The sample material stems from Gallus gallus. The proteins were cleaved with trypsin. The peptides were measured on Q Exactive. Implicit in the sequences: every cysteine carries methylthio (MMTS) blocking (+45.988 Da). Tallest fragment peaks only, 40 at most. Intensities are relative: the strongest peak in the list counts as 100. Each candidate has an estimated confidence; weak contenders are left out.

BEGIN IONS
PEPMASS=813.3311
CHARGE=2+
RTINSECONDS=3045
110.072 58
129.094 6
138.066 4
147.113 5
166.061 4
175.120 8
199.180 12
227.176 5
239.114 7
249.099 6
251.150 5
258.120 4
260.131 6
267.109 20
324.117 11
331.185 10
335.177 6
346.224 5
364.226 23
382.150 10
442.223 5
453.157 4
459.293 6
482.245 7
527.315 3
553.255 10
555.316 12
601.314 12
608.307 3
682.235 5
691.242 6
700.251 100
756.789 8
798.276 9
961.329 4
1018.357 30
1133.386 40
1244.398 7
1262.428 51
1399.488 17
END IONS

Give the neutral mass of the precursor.
Neutral mass = 2 × (m/z − 1.00728) = 1624.648 Da.

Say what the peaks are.
y1 (175.120), y2 (324.117), y3 (453.157), y6 (798.276), y7 (961.329), y8 (1018.357), y9 (1133.386), y10 (1262.428), y11 (1399.488), y11^2 (700.251), y12^2 (756.789), b2 (227.176), b5 (608.307), y10-H2O (1244.398), y11-H2O^2 (691.242), b3-H2O (346.224), a2 (199.180), int HE-CO (239.114), int HE-H2O (249.099), int IH (251.150), int HE (267.109), immonium H (110.072)

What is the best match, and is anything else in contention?
IIHEDGYSEEECR
Probability: 99%

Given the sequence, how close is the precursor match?
Error in ppm: -1.3 (calculated m/z 813.3322).

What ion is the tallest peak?
m/z 700.251: y11^2, the last 11 residues (HEDGYSEEECR), charge 2+.